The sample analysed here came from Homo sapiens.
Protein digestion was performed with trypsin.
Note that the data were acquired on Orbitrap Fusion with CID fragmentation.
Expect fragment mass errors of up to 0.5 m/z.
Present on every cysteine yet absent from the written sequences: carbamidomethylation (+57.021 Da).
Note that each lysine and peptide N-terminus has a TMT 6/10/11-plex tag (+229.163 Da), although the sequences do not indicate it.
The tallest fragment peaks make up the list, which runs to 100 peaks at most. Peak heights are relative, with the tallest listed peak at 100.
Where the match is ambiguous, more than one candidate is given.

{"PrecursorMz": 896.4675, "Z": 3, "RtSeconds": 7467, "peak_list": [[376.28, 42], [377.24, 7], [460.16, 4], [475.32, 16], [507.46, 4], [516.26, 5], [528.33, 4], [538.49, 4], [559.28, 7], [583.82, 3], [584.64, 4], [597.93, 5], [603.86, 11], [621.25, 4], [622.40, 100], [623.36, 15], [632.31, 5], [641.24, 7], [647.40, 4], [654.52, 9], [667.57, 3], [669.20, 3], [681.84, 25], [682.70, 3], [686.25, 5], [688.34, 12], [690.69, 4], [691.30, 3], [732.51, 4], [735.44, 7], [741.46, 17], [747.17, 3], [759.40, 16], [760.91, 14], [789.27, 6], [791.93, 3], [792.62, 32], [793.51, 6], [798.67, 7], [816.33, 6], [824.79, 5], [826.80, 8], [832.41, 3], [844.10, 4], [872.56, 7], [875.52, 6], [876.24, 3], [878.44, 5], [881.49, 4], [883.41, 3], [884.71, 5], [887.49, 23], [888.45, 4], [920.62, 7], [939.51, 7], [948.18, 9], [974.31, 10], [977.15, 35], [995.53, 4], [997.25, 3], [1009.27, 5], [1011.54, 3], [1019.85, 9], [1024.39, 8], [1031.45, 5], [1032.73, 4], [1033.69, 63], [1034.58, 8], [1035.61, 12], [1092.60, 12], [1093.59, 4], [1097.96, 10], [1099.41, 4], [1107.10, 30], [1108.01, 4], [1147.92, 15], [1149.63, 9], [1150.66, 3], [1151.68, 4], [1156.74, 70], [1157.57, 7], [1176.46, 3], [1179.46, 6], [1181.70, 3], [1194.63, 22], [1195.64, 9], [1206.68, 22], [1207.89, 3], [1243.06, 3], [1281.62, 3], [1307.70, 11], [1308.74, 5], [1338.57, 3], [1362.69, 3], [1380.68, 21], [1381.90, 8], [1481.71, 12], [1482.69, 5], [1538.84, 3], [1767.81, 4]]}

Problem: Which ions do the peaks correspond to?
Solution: y1 376.28; y1 M+1 377.24; b2 460.16; y2 475.32; b3 559.28; y10²⁺ 603.86; y3 622.40; y3 M+1 623.36; b11-H2O²⁺ 632.31; y11²⁺ 654.52; b12-H2O²⁺ 681.84; b4 688.34; y4 735.44; b13²⁺ or b5-H2O 741.46; b5 759.40; b14-H2O²⁺ 760.91; y5 792.62; y5 M+1 793.51; b6 816.33; b7 887.49; b7 M+1 888.45; y6 920.62; b19²⁺ 977.15; b9 1031.45; b20²⁺ 1033.69; y7 1035.61; y8 1092.60; y8 M+1 1093.59; b21-H2O²⁺ 1097.96; b21²⁺ 1107.10; y9 1149.63; y9 M+1 1150.66; b22²⁺ 1156.74; b10 1194.63; b10 M+1 1195.64; y10 1206.68; b11 1281.62; y11 1307.70; y11 M+1 1308.74; b12-H2O 1362.69; b12 1380.68; b13 1481.71; b13 M+1 1482.69; b14 1538.84; b17 1767.81

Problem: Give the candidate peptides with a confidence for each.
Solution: TEVEAGASGYSVTGGGDQGIFVK (99%)